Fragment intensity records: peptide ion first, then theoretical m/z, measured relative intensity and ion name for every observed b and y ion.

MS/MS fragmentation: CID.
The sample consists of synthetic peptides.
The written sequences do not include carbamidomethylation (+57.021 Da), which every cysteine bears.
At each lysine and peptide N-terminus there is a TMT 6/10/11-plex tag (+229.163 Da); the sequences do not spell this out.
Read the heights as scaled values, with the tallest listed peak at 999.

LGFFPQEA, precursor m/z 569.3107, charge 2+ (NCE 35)
219.098	40	y2
444.209	579	y4
547.344	180	b3
591.277	150	y5
694.413	999	b4
791.465	20	b5
919.524	280	b6

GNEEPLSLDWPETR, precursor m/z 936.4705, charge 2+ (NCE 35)
276.167	40	y2
287.192	20	b1
401.235	20	b2
405.209	10	y3
502.262	80	y4
530.277	80	b3
659.320	180	b4
671.836	10	y11²⁺
688.341	999	y5
756.373	20	b5
803.368	50	y6
869.457	60	b6
916.452	20	y7
956.489	30	b7
1003.484	20	y8
1069.573	30	b8
1116.568	10	y9
1184.600	849	b9
1213.621	130	y10
1342.664	40	y11
1370.679	40	b10
1471.706	10	y12
1596.774	30	b12

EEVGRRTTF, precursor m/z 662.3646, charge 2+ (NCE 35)
359.213	150	b1
368.182	10	y3
400.727	20	b5²⁺
418.741	50	y7²⁺
478.777	180	b6²⁺
483.262	150	y8²⁺
488.255	490	b2
524.283	110	y4
529.301	150	b7²⁺
579.825	300	b8²⁺
587.324	90	b3
644.345	999	b4
680.384	50	y5
737.405	20	y6
800.446	80	b5
836.474	140	y7
965.516	80	y8

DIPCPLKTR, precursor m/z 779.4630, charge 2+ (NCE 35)
345.197	490	b1
458.281	330	b2
502.300	40	y6²⁺
550.826	280	y7²⁺
555.334	30	b3
607.368	999	y8²⁺
633.424	20	y3
641.883	40	b7²⁺
692.407	50	b8²⁺
715.365	120	b4
746.509	50	y4
843.561	100	y5
925.501	20	b6
1003.592	40	y6
1100.645	729	y7
1213.729	150	y8
1282.759	30	b7
1383.807	30	b8